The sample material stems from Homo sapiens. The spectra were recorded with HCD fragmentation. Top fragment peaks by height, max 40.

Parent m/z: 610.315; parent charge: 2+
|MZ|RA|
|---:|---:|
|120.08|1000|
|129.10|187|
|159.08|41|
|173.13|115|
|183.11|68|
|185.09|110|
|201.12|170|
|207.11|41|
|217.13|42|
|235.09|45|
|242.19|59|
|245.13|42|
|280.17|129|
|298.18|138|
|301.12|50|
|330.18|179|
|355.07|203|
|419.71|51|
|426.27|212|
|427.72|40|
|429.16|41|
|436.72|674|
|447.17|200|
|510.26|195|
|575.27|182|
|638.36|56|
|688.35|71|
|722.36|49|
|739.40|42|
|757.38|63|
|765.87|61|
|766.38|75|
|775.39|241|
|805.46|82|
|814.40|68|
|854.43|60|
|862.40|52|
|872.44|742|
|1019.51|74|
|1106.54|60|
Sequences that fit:
1. LSFPSIKPDTD	confident
Modifications: none | Formula: C55H86N12O19 | Monoisotopic mass: 1218.6132 Da | Cleavages seen: 8 of 10 | Protein match: Zinc finger protein ubi-d4 (DPF2, Q92785) | Location: 93-103 | Order taken from the database: P8-D9, T10-D11
Annotated peaks: Imm-F 120.08 | a2 173.13 | b2-H2O 183.11 | int PS 185.09 | b2 201.12 | int FP-CO 217.13 | y2 235.09 | int IK 242.19 | int FP 245.13 | int PSI-H2O 280.17 | int PSI 298.18 | b3-H2O 330.18 | int PSIK 426.27 | y8-H2O^2+ 427.72 | y4-H2O 429.16 | y8^2+ 436.72 | y4 447.17 | y9^2+ 510.26 | y5 575.27 | int PSIKPD 638.36 | y6 688.35 | y7-H2O 757.38 | y7 775.39 | y8-H2O 854.43 | y8 872.44 | y9 1019.51 | y10 1106.54